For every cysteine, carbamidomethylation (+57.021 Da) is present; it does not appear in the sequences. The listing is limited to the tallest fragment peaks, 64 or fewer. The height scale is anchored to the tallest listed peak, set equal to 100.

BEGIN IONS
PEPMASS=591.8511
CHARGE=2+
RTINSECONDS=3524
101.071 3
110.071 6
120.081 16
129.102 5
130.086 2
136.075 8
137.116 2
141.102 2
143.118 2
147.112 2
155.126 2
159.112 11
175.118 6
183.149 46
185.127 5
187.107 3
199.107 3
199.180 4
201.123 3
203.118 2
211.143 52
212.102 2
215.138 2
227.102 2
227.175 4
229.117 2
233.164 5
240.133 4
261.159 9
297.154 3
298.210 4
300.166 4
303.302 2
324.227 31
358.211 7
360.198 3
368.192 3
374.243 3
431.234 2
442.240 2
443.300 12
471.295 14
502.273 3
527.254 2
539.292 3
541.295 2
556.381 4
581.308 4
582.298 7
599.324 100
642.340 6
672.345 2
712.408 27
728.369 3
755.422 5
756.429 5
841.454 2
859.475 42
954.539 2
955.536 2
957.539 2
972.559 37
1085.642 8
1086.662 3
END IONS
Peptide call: PLLFLPAAGAGR (prob. 99%)
Mods: none
Molecular formula: C56H91N15O13
Theoretical neutral mass: 1181.6921 Da
Precursor error: -3.7 ppm
Cleavages seen: 9 of 11
Species: Homo sapiens
Observed mass: 1181.688 Da
Order not fixed by the main ion series: G9-G11
Assignments: y7+ = 599.324 | b2+ = 211.143 | a2+ = 183.149 | y9+ = 859.475 | y10+ = 972.559 | b3+ = 324.227 | y8+ = 712.408 | Imm-F = 120.081 | b4+ = 471.295 | a4+ = 443.300 | internal-LF = 261.159 | y11+ = 1085.642 | y7-NH3+ = 582.298 | internal-FLP = 358.211 | y1+ = 175.118 | internal-LF-CO = 233.164 | internal-LL-CO = 199.180 | y7++ = 300.166 | internal-LL = 227.175 | internal-PAA = 240.133 | y6+ = 502.273 | internal-LLF = 374.243 | y4+ = 360.198 | internal-PAAG = 297.154 | internal-PAAGA = 368.192 | y5+ = 431.234 | y10-NH3+ = 955.536

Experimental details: The sample originates from Homo sapiens. Cleavage enzyme: trypsin. The experiment used HCD for fragmentation.